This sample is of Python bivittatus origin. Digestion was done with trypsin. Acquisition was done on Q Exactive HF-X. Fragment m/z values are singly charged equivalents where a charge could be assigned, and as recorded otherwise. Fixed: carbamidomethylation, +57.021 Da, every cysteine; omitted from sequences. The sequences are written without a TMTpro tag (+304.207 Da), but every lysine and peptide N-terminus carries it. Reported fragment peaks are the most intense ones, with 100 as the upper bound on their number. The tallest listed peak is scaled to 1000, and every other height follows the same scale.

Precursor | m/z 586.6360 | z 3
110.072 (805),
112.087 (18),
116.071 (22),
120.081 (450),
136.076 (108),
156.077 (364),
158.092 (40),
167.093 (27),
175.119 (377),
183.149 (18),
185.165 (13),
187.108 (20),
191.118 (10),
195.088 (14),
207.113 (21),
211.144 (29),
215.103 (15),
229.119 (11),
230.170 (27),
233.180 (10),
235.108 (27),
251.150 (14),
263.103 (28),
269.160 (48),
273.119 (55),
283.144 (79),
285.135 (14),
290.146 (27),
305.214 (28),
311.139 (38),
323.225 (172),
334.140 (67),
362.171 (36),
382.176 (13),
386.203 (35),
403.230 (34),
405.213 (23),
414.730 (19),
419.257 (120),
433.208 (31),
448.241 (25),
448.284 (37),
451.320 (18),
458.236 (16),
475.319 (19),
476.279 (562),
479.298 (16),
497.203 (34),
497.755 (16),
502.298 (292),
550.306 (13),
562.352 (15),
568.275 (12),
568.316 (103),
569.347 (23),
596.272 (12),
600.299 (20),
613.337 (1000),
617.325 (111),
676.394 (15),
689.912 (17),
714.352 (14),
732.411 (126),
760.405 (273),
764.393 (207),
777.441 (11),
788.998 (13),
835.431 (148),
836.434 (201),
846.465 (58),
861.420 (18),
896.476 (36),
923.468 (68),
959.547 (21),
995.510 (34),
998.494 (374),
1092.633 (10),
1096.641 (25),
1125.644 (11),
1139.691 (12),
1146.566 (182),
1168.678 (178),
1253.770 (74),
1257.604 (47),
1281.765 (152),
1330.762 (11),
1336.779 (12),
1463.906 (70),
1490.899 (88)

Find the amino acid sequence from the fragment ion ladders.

The precursor, m/z 586.6360 with charge state 3+, has neutral mass 1756.886 Da.

y fragments, read from the C-terminus, starting with one water and one proton (19.018):
y1 175.119: +156.101 = R
y2 290.146: +115.027 = D
y3 403.230: +113.084 = L/I
y4 502.298: +99.068 = V
y5 617.325: +115.027 = D
y6 764.393: +147.068 = F
y7 835.431: +71.038 = A
y8 998.494: +163.063 = Y
From the last y ion to the intact peptide (MH+): 759.40 = an unread stretch

We read the b series from the N-terminus, starting from a proton (1.007):
b1 419.257: +418.250 = N with the terminal +304.21
b2 476.279: +57.022 = G
b3 613.337: +137.058 = H
b4 760.405: +147.068 = F
b5 923.468: +163.063 = Y

Sequence matched: NGHFYAFDVIDR (theoretical mass 1756.886 Da). The steps do not tell L from I, so the letters chosen there are not shown by the ladders.

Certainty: near certain, 99%
Annotated peaks:
- 613.337: b3
- 110.072: imm H
- 476.279: b2
- 120.081: imm F
- 175.119: y1
- 998.494: y8
- 502.298: y4
- 760.405: b4
- 764.393: y6
- 835.431: y7
- 732.411: a4
- 419.257: b1
- 617.325: y5
- 136.076: imm Y
- 283.144: int. FY-CO
- 923.468: b5
- 334.140: int. AFD
- 273.119: y2-NH3
- 158.092: y1-NH3
- 311.139: int. FY
- 448.284: a2
- 362.171: int. FDV
- 386.203: y3-NH3
- 403.230: y3
- 497.203: int. YAFD
- 433.208: int. AFDV
- 263.103: int. FD
- 305.214: whole tag
- 235.108: int. YA
- 167.093: int. GH-CO
- 290.146: y2
- 207.113: int. YA-CO
- 187.108: int. DV-CO
- 600.299: y5-NH3
- 112.087: imm R-NH3
- 497.755: b6++
- 215.103: int. DV
- 195.088: int. GH
- 285.135: int. HF
- 382.176: int. FYA
- 229.119: int. ID